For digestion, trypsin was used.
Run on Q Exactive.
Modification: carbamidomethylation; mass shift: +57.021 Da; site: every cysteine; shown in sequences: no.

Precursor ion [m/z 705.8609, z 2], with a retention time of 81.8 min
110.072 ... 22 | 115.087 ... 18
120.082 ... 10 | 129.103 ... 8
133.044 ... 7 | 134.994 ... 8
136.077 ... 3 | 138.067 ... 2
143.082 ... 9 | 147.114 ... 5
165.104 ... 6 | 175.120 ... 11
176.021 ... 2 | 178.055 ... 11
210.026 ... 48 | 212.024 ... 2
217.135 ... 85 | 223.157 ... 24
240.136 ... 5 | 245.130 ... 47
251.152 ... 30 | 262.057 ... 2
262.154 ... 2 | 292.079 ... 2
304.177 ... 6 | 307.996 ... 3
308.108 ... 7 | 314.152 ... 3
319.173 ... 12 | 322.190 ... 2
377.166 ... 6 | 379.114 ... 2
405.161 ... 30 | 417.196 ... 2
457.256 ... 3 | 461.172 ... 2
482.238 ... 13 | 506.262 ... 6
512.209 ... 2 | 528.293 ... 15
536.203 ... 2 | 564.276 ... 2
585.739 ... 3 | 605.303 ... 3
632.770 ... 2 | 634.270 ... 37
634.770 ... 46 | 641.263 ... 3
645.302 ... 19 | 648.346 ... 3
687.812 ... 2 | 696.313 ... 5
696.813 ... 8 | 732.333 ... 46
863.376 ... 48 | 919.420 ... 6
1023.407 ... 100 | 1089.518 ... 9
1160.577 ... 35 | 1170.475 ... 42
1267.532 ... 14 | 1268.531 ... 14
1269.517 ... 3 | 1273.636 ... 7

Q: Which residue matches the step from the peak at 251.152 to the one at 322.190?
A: gap=71.038; residue=alanine (A); residue mass=71.037

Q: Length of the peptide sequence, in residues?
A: Length: 13 residues.

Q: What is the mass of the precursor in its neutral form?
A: From (m/z − 1.00728) × 2 we get 1409.707 Da.

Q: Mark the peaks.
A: y1 +R = 175.120, y4 +PQG = 457.256, y5 +A = 528.293, y8 +EFD = 919.420, y10 +GL = 1089.518, y11 +A = 1160.577, b2 +HL = 251.152, b3 +A = 322.190, b3-H2O = 304.177, a2 = 223.157, imm(H) = 110.072, imm(F) = 120.082

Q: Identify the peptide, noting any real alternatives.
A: HLAGLEFDAPQGR
Match confidence: secure, 99%
Alternatives: none in contention
Apparently also in the isolation window: AAPFCMSYYGSR (2+, m/z 705.30): b2 = 143.082, b3 = 240.136, y2 = 262.154, y3 = 319.173, y4 = 482.238, y5 = 645.302, y6 = 732.333, y7 = 863.376, y8 = 1023.407, y9 = 1170.475, y10 = 1267.532